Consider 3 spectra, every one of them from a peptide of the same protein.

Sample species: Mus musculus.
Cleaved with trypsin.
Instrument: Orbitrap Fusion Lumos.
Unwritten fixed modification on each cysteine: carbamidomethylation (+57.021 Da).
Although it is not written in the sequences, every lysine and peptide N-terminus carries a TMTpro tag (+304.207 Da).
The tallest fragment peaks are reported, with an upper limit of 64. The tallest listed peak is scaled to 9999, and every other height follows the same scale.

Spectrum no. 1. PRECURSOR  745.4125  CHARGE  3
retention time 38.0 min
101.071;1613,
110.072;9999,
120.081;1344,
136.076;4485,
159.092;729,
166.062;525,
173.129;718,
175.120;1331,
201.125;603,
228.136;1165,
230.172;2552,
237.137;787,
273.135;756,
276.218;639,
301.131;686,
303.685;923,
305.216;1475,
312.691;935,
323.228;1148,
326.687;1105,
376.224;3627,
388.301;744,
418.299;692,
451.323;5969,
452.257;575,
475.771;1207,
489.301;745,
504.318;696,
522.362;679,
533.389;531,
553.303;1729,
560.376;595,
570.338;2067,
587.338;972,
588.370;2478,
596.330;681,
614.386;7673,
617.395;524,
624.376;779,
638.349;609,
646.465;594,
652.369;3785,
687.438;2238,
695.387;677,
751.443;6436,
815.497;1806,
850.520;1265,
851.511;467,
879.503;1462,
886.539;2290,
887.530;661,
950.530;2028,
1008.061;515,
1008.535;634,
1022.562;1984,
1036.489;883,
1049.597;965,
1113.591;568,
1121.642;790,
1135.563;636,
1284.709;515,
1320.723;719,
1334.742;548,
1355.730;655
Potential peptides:
  M(ox)TVVQAYVGDVHYK	99%
Assignments: 101.071 imm. Q; 110.072 imm. H; 136.076 imm. Y; 173.129 internal-TV-CO; 201.125 internal-TV; 228.136 internal-VQ; 237.137 internal-VH; 273.135 internal-HY-CO; 301.131 internal-HY; 305.216 intact tag; 376.224 y3 2+; 451.323 y1; 452.257 b1; 489.301 b2-CH4SO; 553.303 b2; 588.370 b3-CH4SO; 614.386 y2; 624.376 a3; 652.369 b3; 687.438 b4-CH4SO; 751.443 b4; 815.497 b5-CH4SO; 850.520 y4; 879.503 b5; 886.539 b6-CH4SO; 950.530 b6; 1022.562 y6; 1049.597 b7-CH4SO; 1113.591 b7; 1121.642 y7; 1284.709 y8; 1320.723 b10-CH4SO; 1355.730 y9

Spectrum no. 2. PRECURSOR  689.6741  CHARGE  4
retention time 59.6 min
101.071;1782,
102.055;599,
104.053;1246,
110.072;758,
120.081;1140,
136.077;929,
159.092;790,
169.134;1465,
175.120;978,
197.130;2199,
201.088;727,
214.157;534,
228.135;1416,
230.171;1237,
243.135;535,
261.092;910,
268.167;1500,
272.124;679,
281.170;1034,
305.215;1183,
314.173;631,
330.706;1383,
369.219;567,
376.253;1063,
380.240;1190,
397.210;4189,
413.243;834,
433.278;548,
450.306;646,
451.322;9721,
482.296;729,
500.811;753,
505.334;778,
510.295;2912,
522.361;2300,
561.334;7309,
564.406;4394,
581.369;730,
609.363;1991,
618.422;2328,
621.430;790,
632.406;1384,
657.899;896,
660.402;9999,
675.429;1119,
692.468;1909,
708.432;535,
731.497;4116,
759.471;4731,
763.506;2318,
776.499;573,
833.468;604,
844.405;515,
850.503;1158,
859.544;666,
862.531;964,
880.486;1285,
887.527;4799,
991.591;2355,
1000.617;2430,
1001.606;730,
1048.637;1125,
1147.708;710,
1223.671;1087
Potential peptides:
  AGQVVQIPVAEIVVGDIAQIK	99%
Assignments: 101.071 imm. Q; 102.055 imm. E; 169.134 internal-PV-CO; 197.130 internal-PV; 201.088 internal-AE; 228.135 internal-QV; 243.135 internal-EI; 268.167 internal-PVA; 272.124 internal-VGD; 305.215 intact tag; 314.173 internal-AEI; 376.253 b1; 397.210 internal-PVAE; 413.243 internal-VAEI; 433.278 b2; 451.322 y1; 510.295 internal-PVAEI; 561.334 b3; 564.406 y2; 609.363 internal-PVAEIV; 632.406 a4; 660.402 b4; 692.468 y3; 759.471 b5; 763.506 y4; 887.527 b6; 1000.617 b7; 1048.637 y7; 1147.708 y8
Likely interfering peptide: TVLIMELINNVAK (3+, m/z 689.42): 505.334 b2; 522.361 y2; 618.422 b3; 621.430 y3; 731.497 b4; 991.591 b6

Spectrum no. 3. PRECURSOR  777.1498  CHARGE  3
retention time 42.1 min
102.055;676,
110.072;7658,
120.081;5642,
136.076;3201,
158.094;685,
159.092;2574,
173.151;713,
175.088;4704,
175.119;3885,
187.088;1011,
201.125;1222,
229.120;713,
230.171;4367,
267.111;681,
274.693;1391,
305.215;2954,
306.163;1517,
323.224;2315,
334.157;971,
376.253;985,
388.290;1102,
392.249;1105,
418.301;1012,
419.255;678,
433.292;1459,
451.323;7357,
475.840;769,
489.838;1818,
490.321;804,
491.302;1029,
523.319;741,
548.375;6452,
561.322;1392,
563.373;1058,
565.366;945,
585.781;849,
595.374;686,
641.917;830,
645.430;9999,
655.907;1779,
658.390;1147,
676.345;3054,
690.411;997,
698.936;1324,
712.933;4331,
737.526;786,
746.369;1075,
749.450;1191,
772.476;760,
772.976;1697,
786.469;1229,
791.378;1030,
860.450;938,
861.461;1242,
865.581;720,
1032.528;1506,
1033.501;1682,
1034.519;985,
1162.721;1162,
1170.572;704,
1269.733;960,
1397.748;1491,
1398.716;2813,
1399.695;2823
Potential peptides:
  KQIFGQNFIPPK	99%
Assignments: 120.081 imm. F; 274.693 y2 2+; 305.215 intact tag; 323.224 y3 2+; 433.292 b2 2+; 451.323 y1; 489.838 b3 2+; 548.375 y2; 563.373 b4 2+; 645.430 y3; 655.907 b6 2+; 712.933 b7 2+; 737.526 b1; 786.469 b8 2+; 865.581 b2

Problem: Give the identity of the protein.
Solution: Plasma membrane calcium-transporting ATPase 2 (Atp2b2, Q9R0K7).

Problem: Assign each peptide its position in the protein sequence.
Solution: KQIFGQNFIPPK (79-90), AGQVVQIPVAEIVVGDIAQIK (197-217), MTVVQAYVGDVHYK (464-477).

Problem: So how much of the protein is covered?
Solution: Of 1198 residues, they cover 47 (4%).